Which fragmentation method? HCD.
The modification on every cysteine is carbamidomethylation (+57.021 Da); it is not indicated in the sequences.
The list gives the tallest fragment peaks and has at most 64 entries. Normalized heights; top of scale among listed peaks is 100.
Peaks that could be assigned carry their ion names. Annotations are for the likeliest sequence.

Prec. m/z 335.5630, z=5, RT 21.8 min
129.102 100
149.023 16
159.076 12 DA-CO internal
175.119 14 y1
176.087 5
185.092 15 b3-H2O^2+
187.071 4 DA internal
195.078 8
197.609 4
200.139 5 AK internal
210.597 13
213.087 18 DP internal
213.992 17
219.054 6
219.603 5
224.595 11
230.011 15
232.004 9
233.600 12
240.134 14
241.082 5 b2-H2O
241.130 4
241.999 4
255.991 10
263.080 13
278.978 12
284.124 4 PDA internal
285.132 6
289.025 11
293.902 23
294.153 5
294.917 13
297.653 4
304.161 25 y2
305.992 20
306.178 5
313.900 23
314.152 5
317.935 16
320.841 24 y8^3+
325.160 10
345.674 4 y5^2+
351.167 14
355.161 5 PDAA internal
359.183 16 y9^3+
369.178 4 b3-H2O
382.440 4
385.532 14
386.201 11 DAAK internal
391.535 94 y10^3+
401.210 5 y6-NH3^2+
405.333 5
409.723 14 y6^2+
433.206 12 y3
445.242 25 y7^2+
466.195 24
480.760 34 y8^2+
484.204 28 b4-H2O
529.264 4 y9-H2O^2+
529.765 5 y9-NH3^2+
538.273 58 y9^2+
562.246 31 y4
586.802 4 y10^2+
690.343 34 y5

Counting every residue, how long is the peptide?
Number of residues: 14.

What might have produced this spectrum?
EEKDPDAAKKEEER
Certainty: 0.90
Other contenders: none

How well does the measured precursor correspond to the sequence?
Calculation gives m/z 335.5654, hence an error of -7.0 ppm.